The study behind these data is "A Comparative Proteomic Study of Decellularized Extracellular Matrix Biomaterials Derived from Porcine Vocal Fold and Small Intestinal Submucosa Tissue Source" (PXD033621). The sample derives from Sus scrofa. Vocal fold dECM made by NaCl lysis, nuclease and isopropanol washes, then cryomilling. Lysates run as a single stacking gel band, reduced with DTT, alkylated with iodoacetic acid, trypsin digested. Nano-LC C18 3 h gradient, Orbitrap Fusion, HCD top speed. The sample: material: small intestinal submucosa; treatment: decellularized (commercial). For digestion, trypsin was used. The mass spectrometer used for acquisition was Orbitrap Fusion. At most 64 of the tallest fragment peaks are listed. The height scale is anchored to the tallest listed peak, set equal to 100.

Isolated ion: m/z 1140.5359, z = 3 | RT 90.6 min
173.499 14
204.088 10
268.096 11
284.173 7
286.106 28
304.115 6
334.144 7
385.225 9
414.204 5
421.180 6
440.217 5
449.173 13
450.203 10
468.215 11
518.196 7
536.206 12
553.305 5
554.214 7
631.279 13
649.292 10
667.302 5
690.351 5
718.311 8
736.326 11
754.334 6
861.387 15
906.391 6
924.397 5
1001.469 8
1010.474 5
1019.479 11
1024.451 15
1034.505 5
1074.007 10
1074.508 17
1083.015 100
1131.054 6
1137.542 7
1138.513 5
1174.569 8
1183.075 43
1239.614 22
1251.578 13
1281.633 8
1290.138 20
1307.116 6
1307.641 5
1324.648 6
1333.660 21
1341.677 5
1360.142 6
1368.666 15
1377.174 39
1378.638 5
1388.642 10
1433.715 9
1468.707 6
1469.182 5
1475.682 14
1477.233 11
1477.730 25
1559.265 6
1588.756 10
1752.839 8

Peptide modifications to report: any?
Yep: carboxymethylation on C25.

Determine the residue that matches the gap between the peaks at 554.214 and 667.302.
A difference of 113.088 is observed; it matches leucine or isoleucine (L/I), residue mass 113.084.

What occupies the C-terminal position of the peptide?
Lysine, symbol K.

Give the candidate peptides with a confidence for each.
DSTYSLSSTLSLPTSQYLSHNLYSC(+58.01)EVTHK - near certain, 99%

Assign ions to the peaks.
* 284.173 = y2
* 286.106 = b3-H2O
* 304.115 = b3
* 385.225 = y3
* 414.204 = internal-PTSQ
* 449.173 = b4-H2O
* 536.206 = b5-H2O
* 554.214 = b5
* 649.292 = b6-H2O
* 667.302 = b6
* 690.351 = internal-PTSQYL
* 736.326 = b7-H2O
* 754.334 = b7
* 861.387 = y7
* 924.397 = b9-H2O
* 1024.451 = y8
* 1074.007 = y18-H2O++
* 1074.508 = y18-NH3++
* 1083.015 = y18++
* 1131.054 = y19-NH3++
* 1137.542 = y9
* 1174.569 = y20-NH3++
* 1183.075 = y20++
* 1239.614 = y21++
* 1251.578 = y10
* 1281.633 = y22-NH3++
* 1290.138 = y22++
* 1324.648 = y23-H2O++
* 1333.660 = y23++
* 1368.666 = y24-NH3++
* 1377.174 = y24++
* 1388.642 = y11
* 1433.715 = y25++
* 1468.707 = y26-NH3++
* 1475.682 = y12
* 1477.233 = y26++
* 1477.730 = y26++ 13C
* 1588.756 = y13